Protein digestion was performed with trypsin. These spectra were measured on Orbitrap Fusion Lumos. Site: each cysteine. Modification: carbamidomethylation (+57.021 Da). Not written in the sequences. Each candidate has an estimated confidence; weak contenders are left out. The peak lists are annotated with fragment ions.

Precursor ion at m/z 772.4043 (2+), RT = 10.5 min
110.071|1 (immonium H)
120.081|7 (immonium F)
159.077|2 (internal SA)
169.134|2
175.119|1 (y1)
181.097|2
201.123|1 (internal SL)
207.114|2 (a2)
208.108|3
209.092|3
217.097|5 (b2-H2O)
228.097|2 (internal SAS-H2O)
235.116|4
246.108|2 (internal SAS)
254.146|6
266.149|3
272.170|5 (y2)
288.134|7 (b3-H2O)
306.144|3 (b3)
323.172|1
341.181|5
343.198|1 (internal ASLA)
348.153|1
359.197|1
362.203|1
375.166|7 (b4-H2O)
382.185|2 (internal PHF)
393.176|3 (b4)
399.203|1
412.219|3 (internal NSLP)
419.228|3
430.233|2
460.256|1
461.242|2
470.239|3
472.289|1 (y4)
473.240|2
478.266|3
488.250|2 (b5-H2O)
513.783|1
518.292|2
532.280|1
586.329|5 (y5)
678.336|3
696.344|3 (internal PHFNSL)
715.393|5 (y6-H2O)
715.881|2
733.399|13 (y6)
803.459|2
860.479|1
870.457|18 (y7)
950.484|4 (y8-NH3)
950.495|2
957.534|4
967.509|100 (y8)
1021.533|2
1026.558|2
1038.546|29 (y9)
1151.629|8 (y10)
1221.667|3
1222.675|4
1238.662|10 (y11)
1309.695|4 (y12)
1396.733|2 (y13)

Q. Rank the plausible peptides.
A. FSASLAPHFNSLPR
Confidence: secure
Lower-ranked matches: -

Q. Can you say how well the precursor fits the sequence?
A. Expected m/z 772.4044; deviation -0.2 ppm.

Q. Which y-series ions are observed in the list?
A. y1, y2, y4, y5, y6, y7, y8, y9, y10, y11, y12 and y13.